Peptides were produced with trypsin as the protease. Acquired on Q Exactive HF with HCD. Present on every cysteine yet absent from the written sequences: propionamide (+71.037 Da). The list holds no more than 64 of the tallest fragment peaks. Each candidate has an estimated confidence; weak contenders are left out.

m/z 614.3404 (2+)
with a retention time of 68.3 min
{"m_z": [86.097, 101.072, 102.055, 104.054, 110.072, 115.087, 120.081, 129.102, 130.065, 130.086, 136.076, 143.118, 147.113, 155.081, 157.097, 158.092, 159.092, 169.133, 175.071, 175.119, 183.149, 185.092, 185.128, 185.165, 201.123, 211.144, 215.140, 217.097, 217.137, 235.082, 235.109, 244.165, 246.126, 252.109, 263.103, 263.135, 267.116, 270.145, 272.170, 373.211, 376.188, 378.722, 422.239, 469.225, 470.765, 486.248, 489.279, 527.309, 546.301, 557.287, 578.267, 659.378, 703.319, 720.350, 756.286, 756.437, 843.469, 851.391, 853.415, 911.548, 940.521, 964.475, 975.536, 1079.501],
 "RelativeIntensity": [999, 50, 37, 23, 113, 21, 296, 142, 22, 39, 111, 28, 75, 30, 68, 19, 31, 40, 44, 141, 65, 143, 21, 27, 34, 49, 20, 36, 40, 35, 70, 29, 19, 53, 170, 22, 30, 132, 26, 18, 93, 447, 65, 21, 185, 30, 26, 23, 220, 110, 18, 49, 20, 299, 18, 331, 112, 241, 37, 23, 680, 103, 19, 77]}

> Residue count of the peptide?
Number of residues: 13.

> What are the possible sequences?
SSIPSPIGGSLGR [firm, 99%]

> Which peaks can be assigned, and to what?
175.119 (y1), 489.279 (y5), 546.301 (y6), 659.378 (y7), 756.437 (y8), 378.722 (y8++), 843.469 (y9), 422.239 (y9++), 940.521 (y10), 470.765 (y10++), 527.309 (y11++), 175.071 (b2), 158.092 (y1-NH3), 270.145 (b3-H2O), 157.097 (int PS-CO), 183.149 (int IP-CO), 185.092 (int PS), 201.123 (int SI), 211.144 (int IP), 86.097 (L/I immonium)

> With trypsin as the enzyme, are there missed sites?
Missed cleavages: none.

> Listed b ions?
b2.

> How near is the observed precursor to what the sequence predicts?
We calculate m/z 614.3382, so the error is +3.5 ppm.

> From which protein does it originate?
Transcription factor SOX-6 (SOX6, P35712), residues 462 to 474.